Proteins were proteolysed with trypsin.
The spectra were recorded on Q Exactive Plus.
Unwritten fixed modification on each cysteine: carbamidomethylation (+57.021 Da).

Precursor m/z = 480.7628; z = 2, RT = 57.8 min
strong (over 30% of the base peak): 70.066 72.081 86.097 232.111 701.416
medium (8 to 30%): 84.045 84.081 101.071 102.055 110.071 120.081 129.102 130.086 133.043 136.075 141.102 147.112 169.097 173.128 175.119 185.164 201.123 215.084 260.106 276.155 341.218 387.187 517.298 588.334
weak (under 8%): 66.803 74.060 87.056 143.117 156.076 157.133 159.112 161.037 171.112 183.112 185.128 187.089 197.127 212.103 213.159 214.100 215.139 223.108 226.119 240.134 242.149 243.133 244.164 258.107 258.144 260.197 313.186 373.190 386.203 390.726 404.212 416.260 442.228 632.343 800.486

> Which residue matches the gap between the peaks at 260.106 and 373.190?
Here the gap is 113.084, a match for leucine or isoleucine (L/I) with its residue mass of 113.084.

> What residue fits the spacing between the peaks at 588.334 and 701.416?
Here the gap is 113.082, a match for leucine or isoleucine (L/I) with its residue mass of 113.084.

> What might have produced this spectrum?
CVIALQEK, very strong

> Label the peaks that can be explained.
147.112 y1 | 276.155 y2 | 404.212 y3 | 517.298 y4 | 588.334 y5 | 701.416 y6 | 800.486 y7 | 260.106 b2 | 373.190 b3 | 129.102 y1-H2O | 130.086 y1-NH3 | 258.144 y2-H2O | 386.203 y3-H2O | 387.187 y3-NH3 | 133.043 a1 | 232.111 a2 | 157.133 IA-CO internal | 185.128 IA internal | 185.164 VI-CO internal | 213.159 VI internal | 242.149 LQ internal | 258.107 QE internal | 313.186 ALQ internal | 442.228 ALQE internal | 72.081 immonium V | 84.045 immonium E-H2O | 84.081 immonium K-NH3 | 86.097 immonium L/I | 101.071 immonium Q | 102.055 immonium E

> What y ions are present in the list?
y1, y2, y3, y4, y5, y6 and y7.

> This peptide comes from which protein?
Catenin alpha-1 (Ctnna1, P26231), residues 526 to 533.

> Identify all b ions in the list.
b2 and b3.